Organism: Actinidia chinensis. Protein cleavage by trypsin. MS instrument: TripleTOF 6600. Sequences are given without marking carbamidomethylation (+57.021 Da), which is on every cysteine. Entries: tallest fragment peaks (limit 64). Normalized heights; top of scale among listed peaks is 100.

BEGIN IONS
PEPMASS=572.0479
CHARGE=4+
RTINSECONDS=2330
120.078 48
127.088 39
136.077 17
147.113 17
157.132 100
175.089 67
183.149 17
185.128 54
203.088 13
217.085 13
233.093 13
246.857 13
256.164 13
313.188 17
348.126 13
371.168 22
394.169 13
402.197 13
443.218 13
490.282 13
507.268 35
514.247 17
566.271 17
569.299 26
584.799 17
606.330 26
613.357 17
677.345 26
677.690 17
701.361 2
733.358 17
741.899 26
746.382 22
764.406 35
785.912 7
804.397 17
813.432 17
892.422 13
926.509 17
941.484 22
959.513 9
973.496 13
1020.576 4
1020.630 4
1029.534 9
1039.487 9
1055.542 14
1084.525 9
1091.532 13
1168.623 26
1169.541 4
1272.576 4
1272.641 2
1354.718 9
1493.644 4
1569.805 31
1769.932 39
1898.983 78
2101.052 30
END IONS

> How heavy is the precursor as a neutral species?
2284.162 Da; that is (m/z − 1.00728) times 4.

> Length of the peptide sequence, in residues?
It has 21 residues.

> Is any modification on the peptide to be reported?
No, nothing to report.

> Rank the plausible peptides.
ALAMESISEGKLEEAIDHLTK, very strong, 99%

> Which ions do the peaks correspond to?
- 157.132: a2
- 1898.983: y17
- 185.128: b2
- 1769.932: y16
- 1569.805: y14
- 2101.052: y19
- 677.345: y18³⁺
- 741.899: y13²⁺
- 1168.623: y10
- 941.484: y17-NH3²⁺
- 147.113: y1
- 926.509: y8
- 1055.542: y9
- 256.164: b3
- 402.197: int. SEGK
- 443.218: int. LEEA

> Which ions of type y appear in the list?
y1, y8, y9, y10, y13, y14, y16, y17, y18 and y19.

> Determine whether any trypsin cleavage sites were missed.
The count is 1, after K11.

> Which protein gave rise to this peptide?
FAM10 family protein (CEY00_Acc19920, A0A2R6Q847), residues 132 to 152.

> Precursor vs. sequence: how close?
Referenced to the computed m/z of 572.0478, the error is +0.2 ppm.